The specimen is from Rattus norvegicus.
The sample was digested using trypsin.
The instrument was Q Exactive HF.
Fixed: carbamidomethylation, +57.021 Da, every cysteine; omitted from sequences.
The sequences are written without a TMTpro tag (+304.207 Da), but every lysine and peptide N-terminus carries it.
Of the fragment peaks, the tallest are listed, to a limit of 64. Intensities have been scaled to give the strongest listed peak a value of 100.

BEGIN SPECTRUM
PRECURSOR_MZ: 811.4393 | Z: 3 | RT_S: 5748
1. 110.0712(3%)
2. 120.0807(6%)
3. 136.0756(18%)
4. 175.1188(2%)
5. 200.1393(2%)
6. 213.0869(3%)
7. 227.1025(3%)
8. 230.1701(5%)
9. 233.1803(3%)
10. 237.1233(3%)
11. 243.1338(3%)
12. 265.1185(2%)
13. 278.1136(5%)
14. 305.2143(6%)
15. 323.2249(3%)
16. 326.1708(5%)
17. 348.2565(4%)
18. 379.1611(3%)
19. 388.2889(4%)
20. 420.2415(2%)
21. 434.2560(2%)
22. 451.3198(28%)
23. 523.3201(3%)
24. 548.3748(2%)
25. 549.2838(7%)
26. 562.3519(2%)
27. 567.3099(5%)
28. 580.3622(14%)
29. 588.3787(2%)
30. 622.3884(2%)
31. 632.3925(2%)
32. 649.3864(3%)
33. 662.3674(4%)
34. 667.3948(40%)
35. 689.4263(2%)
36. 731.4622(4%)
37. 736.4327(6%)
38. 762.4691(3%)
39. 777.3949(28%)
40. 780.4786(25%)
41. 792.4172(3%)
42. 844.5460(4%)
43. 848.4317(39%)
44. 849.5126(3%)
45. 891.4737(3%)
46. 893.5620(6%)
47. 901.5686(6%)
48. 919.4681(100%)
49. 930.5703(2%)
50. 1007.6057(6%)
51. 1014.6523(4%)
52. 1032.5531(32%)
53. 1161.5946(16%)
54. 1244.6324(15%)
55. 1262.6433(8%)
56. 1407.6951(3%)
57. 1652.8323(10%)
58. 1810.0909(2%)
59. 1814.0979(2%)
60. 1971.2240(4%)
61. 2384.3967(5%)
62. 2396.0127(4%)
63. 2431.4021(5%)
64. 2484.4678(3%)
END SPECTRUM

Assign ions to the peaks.
451.32 -> y(1) +K | 580.36 -> y(2) +E | 667.39 -> y(3) +S | 780.48 -> y(4) +L | 893.56 -> y(5) +L | 1007.61 -> y(6) +N | 434.26 -> b(1) +E | 549.28 -> b(2) +D | 662.37 -> b(3) +I | 777.39 -> b(4) +D | 848.43 -> b(5) +A | 919.47 -> b(6) +A | 1032.55 -> b(7) +I | 1161.59 -> b(8) +E | 1262.64 -> b(9) +T | 1652.83 -> b(12) +YNL | 562.35 -> y(2)-H2O | 649.39 -> y(3)-H2O | 762.47 -> y(4)-H2O | 1244.63 -> b(9)-H2O | 1407.70 -> b(10)-H2O | 891.47 -> a(6) | 237.12 -> int. TY-CO | 243.13 -> int. IE | 265.12 -> int. TY | 278.11 -> int. YN | 379.16 -> int. TYN | 136.08 -> immonium Y | 305.21 -> tag ion

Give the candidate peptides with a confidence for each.
1. EDIDAAIETYNLLSEK: 99%

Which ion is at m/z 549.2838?
mz=549.2838; ion=b(2); description=the first 2 residues (ED), charge 1+

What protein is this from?
Ribonucleoside-diphosphate reductase (Rrm1, A0A8I5Y915), residues 185 to 200.